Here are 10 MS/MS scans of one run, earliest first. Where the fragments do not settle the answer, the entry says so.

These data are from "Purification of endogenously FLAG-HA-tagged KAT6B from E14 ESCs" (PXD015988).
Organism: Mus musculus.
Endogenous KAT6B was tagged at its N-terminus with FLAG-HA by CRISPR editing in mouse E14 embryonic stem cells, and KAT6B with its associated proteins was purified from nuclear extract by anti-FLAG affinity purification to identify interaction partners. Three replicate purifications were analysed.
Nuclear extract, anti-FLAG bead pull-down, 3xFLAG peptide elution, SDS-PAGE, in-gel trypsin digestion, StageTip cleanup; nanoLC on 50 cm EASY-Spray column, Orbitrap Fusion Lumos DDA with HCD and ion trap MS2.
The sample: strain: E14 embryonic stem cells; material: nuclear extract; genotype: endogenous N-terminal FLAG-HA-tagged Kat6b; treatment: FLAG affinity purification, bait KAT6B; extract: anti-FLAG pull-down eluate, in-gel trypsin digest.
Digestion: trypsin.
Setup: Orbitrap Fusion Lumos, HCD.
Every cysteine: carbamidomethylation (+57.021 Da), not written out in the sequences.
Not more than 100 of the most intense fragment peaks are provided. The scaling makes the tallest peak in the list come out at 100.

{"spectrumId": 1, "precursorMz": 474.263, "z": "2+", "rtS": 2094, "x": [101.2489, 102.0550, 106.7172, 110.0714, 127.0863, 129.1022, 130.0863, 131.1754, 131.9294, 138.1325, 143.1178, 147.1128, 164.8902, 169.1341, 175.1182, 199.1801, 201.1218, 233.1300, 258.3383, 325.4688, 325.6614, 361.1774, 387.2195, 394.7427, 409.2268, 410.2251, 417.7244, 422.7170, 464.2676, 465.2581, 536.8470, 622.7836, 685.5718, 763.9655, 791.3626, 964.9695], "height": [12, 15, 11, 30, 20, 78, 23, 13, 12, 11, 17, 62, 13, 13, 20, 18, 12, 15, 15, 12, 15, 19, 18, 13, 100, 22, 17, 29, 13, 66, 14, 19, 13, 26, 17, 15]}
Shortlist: no reliable match

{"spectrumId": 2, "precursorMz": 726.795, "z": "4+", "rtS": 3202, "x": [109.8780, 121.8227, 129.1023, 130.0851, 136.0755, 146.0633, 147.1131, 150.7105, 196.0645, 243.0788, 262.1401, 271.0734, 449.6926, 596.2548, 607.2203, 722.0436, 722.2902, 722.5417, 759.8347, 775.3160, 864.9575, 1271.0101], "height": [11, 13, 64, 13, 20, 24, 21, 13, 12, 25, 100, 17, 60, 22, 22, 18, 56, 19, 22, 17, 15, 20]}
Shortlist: none found

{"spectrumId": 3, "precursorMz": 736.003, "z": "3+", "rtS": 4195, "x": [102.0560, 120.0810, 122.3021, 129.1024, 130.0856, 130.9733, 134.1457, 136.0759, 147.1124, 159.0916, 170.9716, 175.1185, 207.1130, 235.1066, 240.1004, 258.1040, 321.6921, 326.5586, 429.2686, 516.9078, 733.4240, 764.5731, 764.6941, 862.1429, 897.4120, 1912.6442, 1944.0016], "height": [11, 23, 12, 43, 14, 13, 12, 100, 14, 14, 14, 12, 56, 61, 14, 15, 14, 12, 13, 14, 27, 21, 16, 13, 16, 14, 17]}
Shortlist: unassigned

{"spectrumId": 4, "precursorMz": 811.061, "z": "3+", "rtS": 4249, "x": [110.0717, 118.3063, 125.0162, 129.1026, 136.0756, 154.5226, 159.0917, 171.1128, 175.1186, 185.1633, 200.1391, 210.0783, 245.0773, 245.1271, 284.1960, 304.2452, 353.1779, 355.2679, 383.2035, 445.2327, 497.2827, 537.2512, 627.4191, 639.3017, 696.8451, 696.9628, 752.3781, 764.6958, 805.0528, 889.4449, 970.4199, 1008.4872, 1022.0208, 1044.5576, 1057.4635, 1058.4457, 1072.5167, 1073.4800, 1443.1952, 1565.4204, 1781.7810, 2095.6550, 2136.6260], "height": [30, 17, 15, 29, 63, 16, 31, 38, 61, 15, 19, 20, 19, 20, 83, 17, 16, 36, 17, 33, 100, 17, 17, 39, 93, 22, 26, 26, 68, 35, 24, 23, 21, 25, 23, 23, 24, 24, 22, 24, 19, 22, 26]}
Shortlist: no peptide assigned

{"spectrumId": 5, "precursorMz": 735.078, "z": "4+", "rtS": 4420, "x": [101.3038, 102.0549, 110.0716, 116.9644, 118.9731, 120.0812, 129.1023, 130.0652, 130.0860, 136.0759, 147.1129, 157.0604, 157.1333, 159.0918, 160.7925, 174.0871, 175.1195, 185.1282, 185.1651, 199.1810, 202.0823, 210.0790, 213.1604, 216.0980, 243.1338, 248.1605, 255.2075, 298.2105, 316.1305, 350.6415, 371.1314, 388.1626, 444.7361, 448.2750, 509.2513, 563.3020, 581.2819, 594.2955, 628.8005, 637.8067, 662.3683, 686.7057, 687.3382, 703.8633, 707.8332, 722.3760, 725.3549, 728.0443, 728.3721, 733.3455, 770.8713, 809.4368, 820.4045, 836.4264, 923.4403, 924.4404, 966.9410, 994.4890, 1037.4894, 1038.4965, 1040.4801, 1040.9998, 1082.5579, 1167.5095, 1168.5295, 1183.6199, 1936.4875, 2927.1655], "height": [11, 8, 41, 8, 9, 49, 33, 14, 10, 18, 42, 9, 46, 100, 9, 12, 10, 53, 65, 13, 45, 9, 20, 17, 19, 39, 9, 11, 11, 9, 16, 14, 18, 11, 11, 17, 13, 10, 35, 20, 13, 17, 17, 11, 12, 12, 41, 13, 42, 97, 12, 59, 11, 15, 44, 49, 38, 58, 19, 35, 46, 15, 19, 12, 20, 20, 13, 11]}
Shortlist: no peptide assigned

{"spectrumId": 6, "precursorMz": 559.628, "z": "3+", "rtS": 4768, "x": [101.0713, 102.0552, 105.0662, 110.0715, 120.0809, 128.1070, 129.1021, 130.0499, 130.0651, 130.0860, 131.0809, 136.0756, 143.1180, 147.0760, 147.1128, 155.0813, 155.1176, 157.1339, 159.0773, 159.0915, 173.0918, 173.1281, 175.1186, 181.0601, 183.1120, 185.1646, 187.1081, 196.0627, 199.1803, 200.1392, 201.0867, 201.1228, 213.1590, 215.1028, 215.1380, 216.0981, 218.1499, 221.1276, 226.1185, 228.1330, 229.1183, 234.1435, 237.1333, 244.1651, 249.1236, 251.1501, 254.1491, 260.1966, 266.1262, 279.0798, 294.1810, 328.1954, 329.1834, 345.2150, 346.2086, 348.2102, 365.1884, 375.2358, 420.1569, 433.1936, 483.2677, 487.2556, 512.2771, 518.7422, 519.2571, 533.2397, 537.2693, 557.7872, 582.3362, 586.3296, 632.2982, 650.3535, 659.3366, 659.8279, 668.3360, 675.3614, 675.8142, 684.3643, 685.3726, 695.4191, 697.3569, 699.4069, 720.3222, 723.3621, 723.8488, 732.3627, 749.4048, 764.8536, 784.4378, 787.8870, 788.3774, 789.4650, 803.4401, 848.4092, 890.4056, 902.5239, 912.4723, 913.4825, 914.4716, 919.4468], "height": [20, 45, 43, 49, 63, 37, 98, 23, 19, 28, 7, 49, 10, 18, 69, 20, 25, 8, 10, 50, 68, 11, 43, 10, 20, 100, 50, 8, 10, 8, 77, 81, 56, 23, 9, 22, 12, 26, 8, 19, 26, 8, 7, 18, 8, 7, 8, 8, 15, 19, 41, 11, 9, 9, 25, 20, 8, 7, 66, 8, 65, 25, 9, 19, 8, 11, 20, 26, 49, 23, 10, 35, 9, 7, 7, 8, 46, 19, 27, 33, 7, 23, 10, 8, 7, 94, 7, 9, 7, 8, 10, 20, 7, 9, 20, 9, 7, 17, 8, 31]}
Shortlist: none found

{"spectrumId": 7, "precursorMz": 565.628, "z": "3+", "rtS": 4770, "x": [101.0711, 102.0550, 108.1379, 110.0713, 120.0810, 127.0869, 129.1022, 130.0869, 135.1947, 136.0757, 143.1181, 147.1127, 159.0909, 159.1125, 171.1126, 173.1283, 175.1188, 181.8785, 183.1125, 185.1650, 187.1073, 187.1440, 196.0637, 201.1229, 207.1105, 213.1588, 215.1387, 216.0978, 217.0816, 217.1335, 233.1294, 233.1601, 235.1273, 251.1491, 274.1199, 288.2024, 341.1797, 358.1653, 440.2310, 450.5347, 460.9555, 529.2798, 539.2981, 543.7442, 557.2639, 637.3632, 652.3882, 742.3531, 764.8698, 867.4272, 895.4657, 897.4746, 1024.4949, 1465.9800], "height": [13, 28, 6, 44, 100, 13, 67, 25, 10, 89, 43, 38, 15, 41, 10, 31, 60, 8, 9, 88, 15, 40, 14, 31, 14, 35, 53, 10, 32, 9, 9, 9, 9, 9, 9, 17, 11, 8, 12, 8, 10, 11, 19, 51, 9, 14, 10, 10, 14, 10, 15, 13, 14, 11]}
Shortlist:
1. VLESELEDQLVQHR (90%)
Molecular formula: C72H119N21O26 | Bond coverage: 7 of 13
Fragment matches: 185.1650 a2, 175.1188 y1, 110.0713 imm(H), 213.1588 b2, 102.0550 imm(E), 539.2981 y4, 895.4657 y7, 1024.4949 y8, 101.0711 imm(Q), 440.2310 y3, 652.3882 y5

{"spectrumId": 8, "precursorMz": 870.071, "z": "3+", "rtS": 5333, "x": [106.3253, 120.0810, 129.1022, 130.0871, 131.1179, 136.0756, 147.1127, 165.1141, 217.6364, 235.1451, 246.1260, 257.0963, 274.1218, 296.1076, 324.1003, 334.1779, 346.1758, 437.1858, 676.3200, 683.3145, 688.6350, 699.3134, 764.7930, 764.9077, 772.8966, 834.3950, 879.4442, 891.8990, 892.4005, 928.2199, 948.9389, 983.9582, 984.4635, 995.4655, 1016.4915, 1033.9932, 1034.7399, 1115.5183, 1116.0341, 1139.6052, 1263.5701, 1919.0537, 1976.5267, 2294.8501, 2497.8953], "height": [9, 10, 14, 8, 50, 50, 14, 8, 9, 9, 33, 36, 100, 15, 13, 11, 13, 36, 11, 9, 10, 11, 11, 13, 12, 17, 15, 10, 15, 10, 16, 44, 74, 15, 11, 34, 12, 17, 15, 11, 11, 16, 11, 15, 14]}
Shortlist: no peptide assigned

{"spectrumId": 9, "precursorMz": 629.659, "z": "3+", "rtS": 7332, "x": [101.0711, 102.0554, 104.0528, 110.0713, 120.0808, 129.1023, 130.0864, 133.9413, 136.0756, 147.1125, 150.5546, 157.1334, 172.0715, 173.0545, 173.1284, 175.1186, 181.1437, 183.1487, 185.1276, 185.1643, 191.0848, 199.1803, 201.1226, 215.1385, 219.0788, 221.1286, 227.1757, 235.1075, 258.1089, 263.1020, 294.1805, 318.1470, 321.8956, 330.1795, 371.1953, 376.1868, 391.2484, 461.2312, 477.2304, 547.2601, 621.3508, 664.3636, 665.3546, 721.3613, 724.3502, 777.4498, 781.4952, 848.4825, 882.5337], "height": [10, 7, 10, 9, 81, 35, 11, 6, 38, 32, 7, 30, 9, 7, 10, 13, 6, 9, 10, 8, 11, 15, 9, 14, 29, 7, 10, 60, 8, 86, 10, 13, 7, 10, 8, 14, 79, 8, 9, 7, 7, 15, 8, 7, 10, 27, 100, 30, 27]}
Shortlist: no reliable match

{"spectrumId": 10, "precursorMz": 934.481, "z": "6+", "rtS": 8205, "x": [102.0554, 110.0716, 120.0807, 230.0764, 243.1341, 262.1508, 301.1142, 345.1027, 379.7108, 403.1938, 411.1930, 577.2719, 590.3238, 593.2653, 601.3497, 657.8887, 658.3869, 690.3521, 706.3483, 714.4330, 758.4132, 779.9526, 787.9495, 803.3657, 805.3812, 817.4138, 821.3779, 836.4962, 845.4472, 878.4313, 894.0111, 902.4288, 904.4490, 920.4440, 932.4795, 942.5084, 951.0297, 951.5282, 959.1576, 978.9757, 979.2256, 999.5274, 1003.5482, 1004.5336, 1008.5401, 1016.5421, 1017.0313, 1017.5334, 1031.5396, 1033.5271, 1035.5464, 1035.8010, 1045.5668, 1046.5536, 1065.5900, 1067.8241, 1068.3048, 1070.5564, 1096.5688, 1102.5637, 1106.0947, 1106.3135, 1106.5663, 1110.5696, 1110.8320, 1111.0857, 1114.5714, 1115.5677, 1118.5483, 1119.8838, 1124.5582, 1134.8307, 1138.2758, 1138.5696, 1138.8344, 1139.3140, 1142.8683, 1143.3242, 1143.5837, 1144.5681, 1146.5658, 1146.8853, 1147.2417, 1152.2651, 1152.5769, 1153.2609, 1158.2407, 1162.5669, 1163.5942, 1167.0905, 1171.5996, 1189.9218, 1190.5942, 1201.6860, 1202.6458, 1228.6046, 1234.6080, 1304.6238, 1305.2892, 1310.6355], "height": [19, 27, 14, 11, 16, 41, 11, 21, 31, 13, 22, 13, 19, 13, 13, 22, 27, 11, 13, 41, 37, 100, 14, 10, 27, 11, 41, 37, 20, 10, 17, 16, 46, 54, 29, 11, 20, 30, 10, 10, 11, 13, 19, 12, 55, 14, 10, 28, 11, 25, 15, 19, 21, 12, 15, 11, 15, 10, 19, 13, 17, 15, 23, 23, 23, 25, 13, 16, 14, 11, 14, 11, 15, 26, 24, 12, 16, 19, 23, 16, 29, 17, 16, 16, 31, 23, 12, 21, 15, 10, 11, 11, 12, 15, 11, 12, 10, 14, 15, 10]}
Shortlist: unidentified